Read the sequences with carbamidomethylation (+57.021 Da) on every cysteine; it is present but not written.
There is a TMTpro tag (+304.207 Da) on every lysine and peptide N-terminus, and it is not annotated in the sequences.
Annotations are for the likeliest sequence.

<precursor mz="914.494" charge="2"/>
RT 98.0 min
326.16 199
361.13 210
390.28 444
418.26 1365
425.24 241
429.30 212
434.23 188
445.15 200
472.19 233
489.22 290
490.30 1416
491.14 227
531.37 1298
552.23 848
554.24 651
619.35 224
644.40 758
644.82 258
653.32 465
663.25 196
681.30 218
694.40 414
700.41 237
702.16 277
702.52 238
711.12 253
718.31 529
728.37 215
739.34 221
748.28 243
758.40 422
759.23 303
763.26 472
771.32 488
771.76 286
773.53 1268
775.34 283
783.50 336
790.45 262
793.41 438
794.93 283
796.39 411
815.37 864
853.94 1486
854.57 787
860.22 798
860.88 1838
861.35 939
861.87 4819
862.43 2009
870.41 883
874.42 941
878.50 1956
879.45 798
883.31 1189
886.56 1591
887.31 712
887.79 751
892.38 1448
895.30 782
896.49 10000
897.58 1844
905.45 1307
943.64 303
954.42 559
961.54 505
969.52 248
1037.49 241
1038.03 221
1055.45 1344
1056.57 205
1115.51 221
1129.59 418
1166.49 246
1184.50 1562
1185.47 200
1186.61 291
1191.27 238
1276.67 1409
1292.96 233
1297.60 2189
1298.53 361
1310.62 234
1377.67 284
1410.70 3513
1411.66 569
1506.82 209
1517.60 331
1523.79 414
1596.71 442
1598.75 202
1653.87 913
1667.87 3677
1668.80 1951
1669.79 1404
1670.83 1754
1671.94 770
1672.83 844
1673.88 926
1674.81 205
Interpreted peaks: y4 (552.23); y5 (681.30); y7 (954.42); y8 (1055.45); y9 (1184.50); y10 (1297.60); y11 (1410.70); b1 (418.26); b2 (531.37); b3 (644.40); b4 (773.53); b5 (874.42); b6 (961.54); b8 (1276.67); b9 (1377.67); b11 (1653.87); y3-NH3 (434.23); y5-H2O (663.25); y8-H2O (1037.49); y9-H2O (1166.49); b6-H2O (943.64); b7-H2O (1129.59); b10-H2O (1506.82); a1 (390.28); precursor-H2O++ (905.45); y8 isotope (1056.57); y9 isotope (1185.47); y10 isotope (1298.53); y11 isotope (1411.66)
Proposed peptide: LLLETSWETFER - near certain, 99%
Molecular formula: C78[13C]7H131N17[15N]2O25; Share of listed intensity explained: 28%; Neutral mass: 1826.973 Da; Order not fixed by the main ion series: F10-E11

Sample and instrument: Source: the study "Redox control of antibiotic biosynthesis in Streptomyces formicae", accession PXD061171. Organism(s): Streptomyces formicae. Experimental condition: material: whole-cell biomass; medium: SFM agar; time: 5 days growth. Protease: trypsin. MS/MS on Orbitrap Eclipse, fragmentation by CID. The fragment scans are low resolution (about ±0.5 m/z).